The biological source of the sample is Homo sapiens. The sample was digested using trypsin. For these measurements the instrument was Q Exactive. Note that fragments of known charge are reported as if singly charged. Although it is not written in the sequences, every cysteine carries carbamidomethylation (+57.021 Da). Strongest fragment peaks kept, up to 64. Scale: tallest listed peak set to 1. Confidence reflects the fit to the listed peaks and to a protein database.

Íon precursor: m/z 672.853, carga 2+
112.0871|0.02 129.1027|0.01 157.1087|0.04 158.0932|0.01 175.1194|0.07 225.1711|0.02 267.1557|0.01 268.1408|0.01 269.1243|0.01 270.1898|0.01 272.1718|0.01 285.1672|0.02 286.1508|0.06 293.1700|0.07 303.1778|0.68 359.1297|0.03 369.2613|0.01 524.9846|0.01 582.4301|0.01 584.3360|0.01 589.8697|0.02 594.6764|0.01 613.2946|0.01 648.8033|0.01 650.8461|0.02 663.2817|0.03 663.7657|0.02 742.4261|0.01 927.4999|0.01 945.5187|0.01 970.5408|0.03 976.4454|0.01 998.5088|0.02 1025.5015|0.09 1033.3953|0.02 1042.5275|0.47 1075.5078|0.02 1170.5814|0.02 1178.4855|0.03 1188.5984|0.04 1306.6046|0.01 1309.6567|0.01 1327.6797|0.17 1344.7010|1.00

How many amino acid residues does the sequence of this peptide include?
12 residues in total.

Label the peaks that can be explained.
112.0871 is imm R-NH3, 157.1087 is y_1-H2O+, 158.0932 is y_1-NH3+, 175.1194 is y_1+, 270.1898 is b_2+, 285.1672 is y_2-H2O+, 286.1508 is y_2-NH3+, 303.1778 is y_2+, 369.2613 is b_3+, 742.4261 is b_7+, 927.4999 is b_9+, 976.4454 is y_9+, 1025.5015 is b_10-NH3+, 1042.5275 is b_10+, 1075.5078 is y_10+, 1170.5814 is b_11+, 1188.5984 is y_11+, 1344.7010 is prec+

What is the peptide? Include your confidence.
RLVGTTNQGDQR
Probability correct: 0.99

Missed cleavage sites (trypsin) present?
Missed cleavages: 1; C-terminal to R1.

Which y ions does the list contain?
y1, y2, y9, y10 and y11.